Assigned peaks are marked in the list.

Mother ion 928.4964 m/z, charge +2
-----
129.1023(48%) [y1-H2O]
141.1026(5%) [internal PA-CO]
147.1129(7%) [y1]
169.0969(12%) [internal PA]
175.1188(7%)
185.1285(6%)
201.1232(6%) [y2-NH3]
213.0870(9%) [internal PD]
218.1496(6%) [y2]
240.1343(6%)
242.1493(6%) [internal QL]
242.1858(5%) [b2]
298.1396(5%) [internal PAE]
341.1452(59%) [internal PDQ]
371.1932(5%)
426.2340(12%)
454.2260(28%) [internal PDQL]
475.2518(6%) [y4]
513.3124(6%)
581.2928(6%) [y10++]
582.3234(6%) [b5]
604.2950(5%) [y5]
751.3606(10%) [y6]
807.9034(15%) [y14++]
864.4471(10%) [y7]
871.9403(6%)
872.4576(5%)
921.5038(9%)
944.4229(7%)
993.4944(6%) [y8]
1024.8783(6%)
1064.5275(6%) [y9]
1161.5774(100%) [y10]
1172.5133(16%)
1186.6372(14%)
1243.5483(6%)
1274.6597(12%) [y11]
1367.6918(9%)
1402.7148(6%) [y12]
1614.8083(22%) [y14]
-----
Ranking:
- IKPDQLPAELFEEQAK (confident)
Modifications: none | Elemental formula: C84H134N20O27 | Calculated monoisotopic mass: 1854.9727 Da | Explained intensity: 77% | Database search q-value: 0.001 | Order not fixed by the main ion series: I1-K2, P3-D4, E13-Q14

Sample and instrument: The peptides come from proteins digested with trypsin. Measured on Q Exactive.